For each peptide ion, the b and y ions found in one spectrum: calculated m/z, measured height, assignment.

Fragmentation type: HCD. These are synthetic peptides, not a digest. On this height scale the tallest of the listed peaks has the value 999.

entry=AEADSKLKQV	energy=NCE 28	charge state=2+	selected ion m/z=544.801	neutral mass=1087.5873
118.086|26 "y_1"
201.087|999 "b_2"
246.145|211 "y_2"
272.124|161 "b_3"
351.729|62 "y_6(2+)"
374.240|158 "y_3"
387.151|113 "b_4"
409.243|64 "y_7(2+)"
422.232|19 "b_8(2+)"
444.761|678 "y_8(2+)"
474.183|73 "b_5"
486.261|456 "b_9(2+)"
487.324|103 "y_4"
509.282|256 "y_9(2+)"
602.278|96 "b_6"
615.419|71 "y_5"
702.451|304 "y_6"
715.362|284 "b_7"
817.478|356 "y_7"
843.457|365 "b_8"
888.515|879 "y_8"
971.516|31 "b_9"
1017.557|30 "y_9"
//

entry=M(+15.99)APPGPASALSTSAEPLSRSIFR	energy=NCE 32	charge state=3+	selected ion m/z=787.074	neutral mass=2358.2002
175.119|101 "y_1"
219.080|238 "b_2"
316.133|157 "b_3"
488.290|328 "y_8(2+)"
522.303|22 "y_4"
631.846|25 "y_11(2+)"
682.370|752 "y_12(2+)"
725.886|137 "y_13(2+)"
782.428|142 "y_14(2+)"
817.947|128 "y_15(2+)"
861.463|187 "y_16(2+)"
896.981|71 "y_17(2+)"
945.508|313 "y_18(2+)"
974.018|387 "y_19(2+)"
1022.545|999 "y_20(2+)"
1071.071|835 "y_21(2+)"
1106.590|41 "y_22(2+)"
//

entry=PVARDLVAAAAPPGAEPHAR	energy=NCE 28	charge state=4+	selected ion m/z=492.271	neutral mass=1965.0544
175.119|8 "y_1"
192.111|3 "y_3(2+)"
197.128|14 "b_2"
240.638|53 "y_4(2+)"
246.156|6 "y_2"
268.166|4 "b_3"
270.150|22 "b_5(2+)"
278.812|4 "y_8(3+)"
305.159|5 "y_5(2+)"
311.163|161 "y_9(3+)"
326.692|65 "b_6(2+)"
334.842|15 "y_10(3+)"
340.677|4 "y_6(2+)"
369.188|7 "y_7(2+)"
376.227|72 "b_7(2+)"
382.200|4 "y_12(3+)"
383.215|12 "y_3"
411.745|155 "b_8(2+)"
417.714|194 "y_8(2+)"
424.267|5 "b_4"
447.264|262 "b_9(2+)"
466.241|999 "y_9(2+)"
480.268|146 "y_4"
482.782|192 "b_10(2+)"
501.759|50 "y_10(2+)"
518.301|46 "b_11(2+)"
537.278|14 "y_11(2+)"
539.294|6 "b_5"
566.827|5 "b_12(2+)"
572.797|12 "y_12(2+)"
608.315|9 "y_13(2+)"
609.310|21 "y_5"
643.864|8 "b_14(2+)"
652.378|68 "b_6"
679.383|7 "b_15(2+)"
680.347|20 "y_6"
737.369|52 "y_7"
751.446|65 "b_7"
822.483|56 "b_8"
834.422|139 "y_8"
893.520|49 "b_9"
931.474|35 "y_9"
964.557|28 "b_10"
1035.595|44 "b_11"
//

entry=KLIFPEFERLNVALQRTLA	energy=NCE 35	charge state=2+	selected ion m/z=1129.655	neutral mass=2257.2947
203.139|34 "y_2"
242.186|308 "b_2"
355.270|649 "b_3"
460.288|175 "y_4"
502.339|999 "b_4"
588.346|197 "y_5"
627.886|460 "y_11(2+)"
692.407|47 "y_12(2+)"
701.430|145 "y_6"
728.434|170 "b_6"
743.924|51 "b_12(2+)"
765.941|754 "y_13(2+)"
772.468|268 "y_7"
779.443|108 "b_13(2+)"
835.985|131 "b_14(2+)"
871.536|126 "y_8"
875.503|60 "b_7"
878.989|428 "y_15(2+)"
900.014|105 "b_15(2+)"
952.523|295 "y_16(2+)"
978.065|426 "b_16(2+)"
985.579|203 "y_9"
1004.545|206 "b_8"
1009.065|181 "y_17(2+)"
1028.589|165 "b_17(2+)"
1065.607|107 "y_18(2+)"
1085.131|272 "b_18(2+)"
1098.663|219 "y_10"
1160.646|95 "b_9"
1254.764|154 "y_11"
//

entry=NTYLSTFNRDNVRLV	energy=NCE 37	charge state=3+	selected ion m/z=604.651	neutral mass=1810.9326
118.086|49 "y_1"
216.098|241 "b_2"
231.170|49 "y_2"
379.161|77 "b_3"
387.271|45 "y_3"
436.259|19 "y_7(2+)"
486.340|40 "y_4"
493.281|31 "y_8(2+)"
566.815|103 "y_9(2+)"
600.383|177 "y_5"
617.339|168 "y_10(2+)"
660.855|999 "y_11(2+)"
715.410|51 "y_6"
717.397|871 "y_12(2+)"
791.392|15 "b_13(2+)"
798.928|759 "y_13(2+)"
849.452|62 "y_14(2+)"
//

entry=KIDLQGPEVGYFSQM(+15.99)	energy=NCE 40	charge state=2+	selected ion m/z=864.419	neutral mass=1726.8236
166.053|999 "y_1"
242.186|29 "b_2"
294.112|229 "y_2"
357.213|126 "b_3"
381.144|201 "y_3"
470.297|67 "b_4"
528.212|42 "y_4"
598.356|94 "b_5"
655.377|103 "b_6"
881.473|160 "b_8"
980.541|56 "b_9"
1037.563|137 "b_10"
1200.626|41 "b_11"
//